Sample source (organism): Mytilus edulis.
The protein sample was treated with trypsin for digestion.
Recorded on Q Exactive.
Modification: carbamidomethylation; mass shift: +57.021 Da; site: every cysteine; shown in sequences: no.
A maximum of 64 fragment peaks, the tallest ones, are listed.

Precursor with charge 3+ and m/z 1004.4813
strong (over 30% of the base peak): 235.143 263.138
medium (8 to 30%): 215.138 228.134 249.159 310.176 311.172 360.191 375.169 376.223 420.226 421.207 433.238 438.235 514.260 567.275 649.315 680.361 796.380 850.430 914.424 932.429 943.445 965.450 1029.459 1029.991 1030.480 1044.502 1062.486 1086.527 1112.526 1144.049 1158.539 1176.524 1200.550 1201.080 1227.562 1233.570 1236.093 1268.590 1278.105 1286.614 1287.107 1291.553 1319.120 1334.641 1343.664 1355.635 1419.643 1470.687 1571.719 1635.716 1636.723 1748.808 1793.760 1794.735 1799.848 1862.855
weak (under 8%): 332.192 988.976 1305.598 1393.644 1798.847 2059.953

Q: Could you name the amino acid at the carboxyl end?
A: Lysine (K).

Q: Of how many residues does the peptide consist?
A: Residue count: 25.

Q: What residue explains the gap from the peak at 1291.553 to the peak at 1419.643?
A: Between the peaks lies a gap of 128.090, matching lysine (K), for which the residue mass is 128.095.

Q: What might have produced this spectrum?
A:
1) VYLTANNLM(ox)LNITDKDFDSM(ox)LEQYK	99%

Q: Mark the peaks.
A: internal LT at 215.138, internal NL at 228.134, a2 at 235.143, b2 at 263.138, y2 at 310.176, internal NLM(ox) at 375.169, b3 at 376.223, y3-18 at 420.226, y3-17 at 421.207, y3 at 438.235, y4 at 567.275, y5 at 680.361, y7-64 at 850.430, y7 at 914.424, y8 at 1029.459, y9-64 at 1112.526, y9 at 1176.524, y10 at 1291.553, y11 at 1419.643, y13-64 at 1571.719, y13 at 1635.716, y13 iso1 at 1636.723, y14 at 1748.808, y15-64 at 1798.847, y15-64 iso1 at 1799.848, y15 at 1862.855

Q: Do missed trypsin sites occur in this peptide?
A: 1 (after K15).

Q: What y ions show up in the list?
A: y2, y3, y4, y5, y7, y8, y9, y10, y11, y13, y14 and y15.

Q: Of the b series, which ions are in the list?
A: b2 and b3.